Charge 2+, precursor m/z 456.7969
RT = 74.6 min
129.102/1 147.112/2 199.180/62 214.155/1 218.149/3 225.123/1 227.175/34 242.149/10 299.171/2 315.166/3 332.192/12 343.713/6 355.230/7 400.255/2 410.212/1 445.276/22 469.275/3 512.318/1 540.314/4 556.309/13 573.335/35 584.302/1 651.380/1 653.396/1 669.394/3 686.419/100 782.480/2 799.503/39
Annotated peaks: 129.10 = y(1)-H2O | 147.11 = y(1) | 199.18 = a(2) | 214.16 = int(IQ-CO) | 218.15 = y(2) | 227.18 = b(2) | 242.15 = int(IQ) | 299.17 = int(LNA) | 315.17 = y(3)-NH3 | 332.19 = y(3) | 343.71 = y(6)^2 | 355.23 = int(LIQ) | 400.26 = y(7)^2 | 445.28 = y(4) | 469.28 = int(IQLN) | 556.31 = y(5)-NH3 | 573.34 = y(5) | 669.39 = y(6)-NH3 | 686.42 = y(6) | 782.48 = y(7)-NH3 | 799.50 = y(7)
Call: ILIQLNAK
Assignment confidence: secure, 99%
PTMs: none
Chemical formula: C42H77N11O11
Precursor mass error: -1.3 ppm
Matched intensity: 97%
Backbone bonds with an ion: 7 of 7
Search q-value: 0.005
Stretches of unproven order: none

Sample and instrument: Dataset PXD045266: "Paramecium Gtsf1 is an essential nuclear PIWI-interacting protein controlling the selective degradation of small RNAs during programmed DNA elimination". The sample was prepared from Paramecium triaurelia. Anti-FLAG M2 agarose IP of whole-cell lysates; on-bead TCEP/MMTS reduction-alkylation and trypsin digestion; nano-LC RP-18 (0-35% ACN, 160 min) on an Orbitrap Elite with data-dependent MS/MS; label-free quantification. The proteins underwent trypsin digestion. Instrument | LTQ Orbitrap Elite.